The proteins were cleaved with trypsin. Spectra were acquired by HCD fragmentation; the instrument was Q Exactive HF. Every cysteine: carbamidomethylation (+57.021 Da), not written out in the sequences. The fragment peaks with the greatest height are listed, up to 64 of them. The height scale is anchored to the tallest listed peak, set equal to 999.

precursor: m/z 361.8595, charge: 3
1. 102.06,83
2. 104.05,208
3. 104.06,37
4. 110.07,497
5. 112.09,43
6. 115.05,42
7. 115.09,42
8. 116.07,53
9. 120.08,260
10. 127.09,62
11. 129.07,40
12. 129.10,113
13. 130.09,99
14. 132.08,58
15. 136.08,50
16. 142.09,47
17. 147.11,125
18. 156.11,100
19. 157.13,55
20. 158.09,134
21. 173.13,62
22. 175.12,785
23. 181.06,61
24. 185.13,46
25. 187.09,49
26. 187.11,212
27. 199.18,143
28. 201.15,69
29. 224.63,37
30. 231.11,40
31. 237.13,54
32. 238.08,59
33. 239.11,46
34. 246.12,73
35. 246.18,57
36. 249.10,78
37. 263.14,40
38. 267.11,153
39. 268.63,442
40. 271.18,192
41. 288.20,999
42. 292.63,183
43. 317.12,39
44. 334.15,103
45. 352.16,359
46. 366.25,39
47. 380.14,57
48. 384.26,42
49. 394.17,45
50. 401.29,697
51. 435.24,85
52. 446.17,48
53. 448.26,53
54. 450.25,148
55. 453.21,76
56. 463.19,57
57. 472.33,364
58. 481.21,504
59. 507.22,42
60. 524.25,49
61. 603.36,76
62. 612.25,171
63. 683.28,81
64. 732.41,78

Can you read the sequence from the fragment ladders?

The neutral mass is 1082.557 Da for the 3+ precursor at m/z 361.8595.

The y ions, taken from the C-terminus, build up from water plus a proton (19.018):
y1 175.12: +156.10 = R
y2 288.20: +113.08 = L/I
y3 401.29: +113.09 = L/I
y4 472.33: +71.04 = A
y5 603.36: +131.03 = M
y6 732.41: +129.05 = E
Subtract the last y ion from the whole peptide (MH+): 351.15 = an open gap

Start at 1.007 (a proton) and follow the b series from the N-terminus:
b? 352.16: +351.15 = an open gap
b? 481.21: +129.05 = E
b? 612.25: +131.04 = M
b? 683.28: +71.03 = A
Subtracting water and the last b ion from MH+: 382.27 = an open gap

Putting the steps together: <gap 351.15>EMALLR. This is not a full sequence. Mass does not tell L from I, so L stands for either.

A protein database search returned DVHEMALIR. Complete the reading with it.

The gap of 351.15 is DVH, calculated 351.154.
Peptide mass: 1082.554 Da (calculated).

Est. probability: 99%
Assignments:
y1	175.12
y2	288.20
y3	401.29
y3++	201.15
y4	472.33
y5	603.36
y6	732.41
y7++	435.24
b3	352.16
b4	481.21
b5	612.25
b6	683.28
y1-NH3	158.09
y2-NH3	271.18
y3-NH3	384.26
b3-H2O	334.15
b4-H2O	463.19
a2	187.11
a4	453.21
internal-AL-CO	157.13
internal-AL	185.13
internal-VH	237.13
internal-HE-CO	239.11
internal-HE-H2O	249.10
internal-HE	267.11
imm. E	102.06
imm. M	104.05
imm. H	110.07
imm. R-NH3	112.09